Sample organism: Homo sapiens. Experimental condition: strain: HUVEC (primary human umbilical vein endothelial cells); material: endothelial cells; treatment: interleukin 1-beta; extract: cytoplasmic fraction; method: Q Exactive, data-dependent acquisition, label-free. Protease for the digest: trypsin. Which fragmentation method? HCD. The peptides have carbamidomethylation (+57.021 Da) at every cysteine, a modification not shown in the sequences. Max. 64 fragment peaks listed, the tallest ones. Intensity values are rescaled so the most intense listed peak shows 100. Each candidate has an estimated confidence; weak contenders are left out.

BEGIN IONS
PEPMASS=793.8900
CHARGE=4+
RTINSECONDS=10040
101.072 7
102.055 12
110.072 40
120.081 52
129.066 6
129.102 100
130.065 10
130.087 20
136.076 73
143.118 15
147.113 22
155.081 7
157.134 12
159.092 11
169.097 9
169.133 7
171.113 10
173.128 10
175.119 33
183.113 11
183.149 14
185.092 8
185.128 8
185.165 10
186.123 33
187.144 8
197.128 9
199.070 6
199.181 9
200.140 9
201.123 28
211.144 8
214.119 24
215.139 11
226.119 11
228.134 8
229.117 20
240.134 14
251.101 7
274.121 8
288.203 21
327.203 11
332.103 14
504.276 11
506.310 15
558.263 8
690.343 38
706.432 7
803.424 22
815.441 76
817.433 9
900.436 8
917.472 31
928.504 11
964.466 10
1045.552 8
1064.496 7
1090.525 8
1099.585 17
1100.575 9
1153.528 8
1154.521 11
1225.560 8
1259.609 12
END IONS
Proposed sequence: KANEDELKRLDEELEDAEKNLGESEIR
Probability correct: 0.90
Next best: none in contention
PTMs: none
Chemical formula: C131H218N38O53
Error: -7.0 ppm
Explained intensity: 20%
Bonds covered: 9 of 26
Taxon: Homo sapiens
Stretches of unproven order: K1-A2, N3-D16, A17-E18, G22-E23, S24-E25
Matched peaks: imm E 102.055; y(1) 175.119; b(2)-NH3 183.113; b(2) 200.140; y(2) 288.203; y(4) 504.276; y(6) 690.343; y(7) 803.424; y(8)-NH3 900.436; y(8) 917.472; b(16) 2+ 964.466; y(9) 1045.552; b(18) 2+ 1064.496